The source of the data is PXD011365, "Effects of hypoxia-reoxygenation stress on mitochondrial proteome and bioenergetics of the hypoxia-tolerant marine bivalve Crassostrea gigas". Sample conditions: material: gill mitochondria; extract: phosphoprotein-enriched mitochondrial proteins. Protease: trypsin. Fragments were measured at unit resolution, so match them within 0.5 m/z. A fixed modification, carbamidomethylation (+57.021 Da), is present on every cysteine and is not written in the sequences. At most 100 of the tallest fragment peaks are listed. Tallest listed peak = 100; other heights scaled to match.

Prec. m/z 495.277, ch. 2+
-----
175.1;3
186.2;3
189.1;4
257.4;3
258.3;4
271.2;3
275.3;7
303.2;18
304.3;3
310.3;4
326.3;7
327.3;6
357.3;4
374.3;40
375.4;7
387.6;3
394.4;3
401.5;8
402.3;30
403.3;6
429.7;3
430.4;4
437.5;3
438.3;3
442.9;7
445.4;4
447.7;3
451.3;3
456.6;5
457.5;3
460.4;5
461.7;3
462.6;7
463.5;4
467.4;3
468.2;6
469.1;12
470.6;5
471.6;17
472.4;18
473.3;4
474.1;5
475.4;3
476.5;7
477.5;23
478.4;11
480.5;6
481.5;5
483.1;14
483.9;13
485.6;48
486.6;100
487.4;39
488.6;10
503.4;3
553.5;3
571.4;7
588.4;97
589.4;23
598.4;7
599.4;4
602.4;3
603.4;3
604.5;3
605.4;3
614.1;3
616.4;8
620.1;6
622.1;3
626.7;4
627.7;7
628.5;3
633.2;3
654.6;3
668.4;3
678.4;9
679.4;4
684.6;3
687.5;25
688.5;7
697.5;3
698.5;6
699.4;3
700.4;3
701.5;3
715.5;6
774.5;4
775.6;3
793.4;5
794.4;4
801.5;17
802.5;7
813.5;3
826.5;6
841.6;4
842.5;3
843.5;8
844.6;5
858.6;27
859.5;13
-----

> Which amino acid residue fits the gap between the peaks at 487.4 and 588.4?
Subtraction gives 101.0, which matches the residue mass of threonine (T) (101.0).

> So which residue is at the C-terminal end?
K = lysine.

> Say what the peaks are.
189.1 -> b2, 303.2 -> b3, 357.3 -> y3-NH3, 374.3 -> y3, 375.4 -> y3 isotope, 402.3 -> b4, 403.3 -> b4 isotope, 486.6 -> precursor-H2O^2, 487.4 -> y4, 488.6 -> y4 isotope, 503.4 -> b5, 571.4 -> y5-NH3, 588.4 -> y5, 589.4 -> y5 isotope, 598.4 -> b6-H2O, 616.4 -> b6, 687.5 -> y6, 688.5 -> y6 isotope, 715.5 -> b7, 801.5 -> y7, 802.5 -> y7 isotope, 826.5 -> b8-NH3, 841.6 -> y8-NH3, 842.5 -> y8-NH3 isotope, 843.5 -> b8, 844.6 -> b8 isotope, 858.6 -> y8, 859.5 -> y8 isotope

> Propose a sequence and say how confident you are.
MGNVTIVQK, probability 0.99

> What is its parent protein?
ATP-dependent (S)-NAD(P)H-hydrate dehydratase (A0A8W8LG65), residues 224 to 232.

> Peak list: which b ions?
b2, b3, b4, b5, b6, b7 and b8.

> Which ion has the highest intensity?
At m/z 486.6 the ion is precursor-H2O^2, which denotes the whole peptide after loss of water.

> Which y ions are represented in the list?
y3, y4, y5, y6, y7 and y8.